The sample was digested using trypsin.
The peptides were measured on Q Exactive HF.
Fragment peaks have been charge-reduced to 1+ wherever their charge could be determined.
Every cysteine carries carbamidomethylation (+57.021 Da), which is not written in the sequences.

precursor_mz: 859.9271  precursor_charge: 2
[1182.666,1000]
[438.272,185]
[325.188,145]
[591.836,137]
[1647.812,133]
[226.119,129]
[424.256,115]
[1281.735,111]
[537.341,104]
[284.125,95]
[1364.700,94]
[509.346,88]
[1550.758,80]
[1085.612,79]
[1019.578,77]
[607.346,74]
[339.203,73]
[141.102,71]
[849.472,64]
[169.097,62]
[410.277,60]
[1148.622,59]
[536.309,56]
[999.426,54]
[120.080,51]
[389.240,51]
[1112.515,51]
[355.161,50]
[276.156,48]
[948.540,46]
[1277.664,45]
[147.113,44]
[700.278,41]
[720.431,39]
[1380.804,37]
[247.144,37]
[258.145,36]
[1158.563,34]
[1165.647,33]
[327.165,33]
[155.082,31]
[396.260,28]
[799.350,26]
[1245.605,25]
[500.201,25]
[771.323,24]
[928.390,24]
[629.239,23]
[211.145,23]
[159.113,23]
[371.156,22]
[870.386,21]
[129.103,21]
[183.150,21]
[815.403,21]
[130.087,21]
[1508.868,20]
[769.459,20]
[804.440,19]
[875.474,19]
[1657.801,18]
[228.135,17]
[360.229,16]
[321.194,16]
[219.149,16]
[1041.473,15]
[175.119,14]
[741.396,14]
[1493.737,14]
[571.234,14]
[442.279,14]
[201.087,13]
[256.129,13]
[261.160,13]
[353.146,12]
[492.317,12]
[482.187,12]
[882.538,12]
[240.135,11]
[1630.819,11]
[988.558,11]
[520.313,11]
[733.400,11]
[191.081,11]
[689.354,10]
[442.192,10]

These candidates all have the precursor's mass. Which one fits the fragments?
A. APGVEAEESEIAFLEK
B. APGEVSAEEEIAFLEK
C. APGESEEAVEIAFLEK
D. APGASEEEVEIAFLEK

Answer: C

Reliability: 99%
Annotated peaks:
1647.81: y15+
226.12: b3+
284.13: internal PGE
1364.70: y12+
1550.76: y14+
1019.58: y9+
607.35: y5+
141.10: a2+
849.47: y7+
169.10: b2+
1148.62: y10+
536.31: y4+
999.43: b10+
120.08: F immonium
389.24: y3+
1112.52: b11+
355.16: b4+
276.16: y2+
948.54: y8+
1277.66: y11+
147.11: y1+
700.28: b7+
720.43: y6+
258.15: y2-H2O+
327.17: a4+
500.20: internal PGESE
771.32: b8+
629.24: internal PGESEE
371.16: internal PGES
870.39: b9+
129.10: y1-H2O+
815.40: y15-H2O++
130.09: y1-NH3+
1493.74: y13+
571.23: b6+
442.19: b5+